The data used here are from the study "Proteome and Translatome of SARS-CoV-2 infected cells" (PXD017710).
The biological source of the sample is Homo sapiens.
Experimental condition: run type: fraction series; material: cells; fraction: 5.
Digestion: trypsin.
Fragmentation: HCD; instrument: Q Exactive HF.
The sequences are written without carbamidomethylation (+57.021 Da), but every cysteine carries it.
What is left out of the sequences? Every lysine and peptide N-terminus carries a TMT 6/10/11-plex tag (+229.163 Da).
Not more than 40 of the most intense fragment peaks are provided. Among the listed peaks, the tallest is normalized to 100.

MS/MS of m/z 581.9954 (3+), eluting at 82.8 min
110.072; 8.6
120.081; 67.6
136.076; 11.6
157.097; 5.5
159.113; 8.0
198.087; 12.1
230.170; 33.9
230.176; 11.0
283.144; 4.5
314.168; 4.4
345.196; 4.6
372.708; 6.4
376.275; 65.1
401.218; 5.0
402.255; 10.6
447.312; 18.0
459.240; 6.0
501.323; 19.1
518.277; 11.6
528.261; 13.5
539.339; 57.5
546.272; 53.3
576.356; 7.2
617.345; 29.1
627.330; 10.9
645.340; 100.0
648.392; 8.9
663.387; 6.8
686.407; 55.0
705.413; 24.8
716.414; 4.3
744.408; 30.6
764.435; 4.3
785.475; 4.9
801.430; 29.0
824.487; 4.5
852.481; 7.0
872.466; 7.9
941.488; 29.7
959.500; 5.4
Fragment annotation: 376.275 (y1 +K), 539.339 (y2 +Y), 686.407 (y3 +F), 785.475 (y4 +V), 345.196 (b1 +D), 459.240 (b3 +GG), 546.272 (b4 +S), 645.340 (b5 +V), 744.408 (b6 +V), 801.430 (b7 +G), 872.466 (b8 +A), 959.500 (b9 +S), 528.261 (b4-H2O), 627.330 (b5-H2O), 941.488 (b9-H2O), 518.277 (a4), 617.345 (a5), 716.414 (a6), 157.097 (int VG), 120.081 (immonium F), 136.076 (immonium Y), 230.170 (intact tag)
Rank 1: DGGSVVGASVFYK (0.99)
PTMs: only the fixed ones | Chemical formula: C74[13C]8H128N16[15N]2O23 | Error: +2.0 ppm | Explained intensity: 79% | Bonds covered: 11 of 12 | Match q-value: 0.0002 | Protein match: C-Jun-amino-terminal kinase-interacting protein 4 (SPAG9, O60271) | Species: Homo sapiens | Observed mass: 1742.964 Da | Order taken from the database: none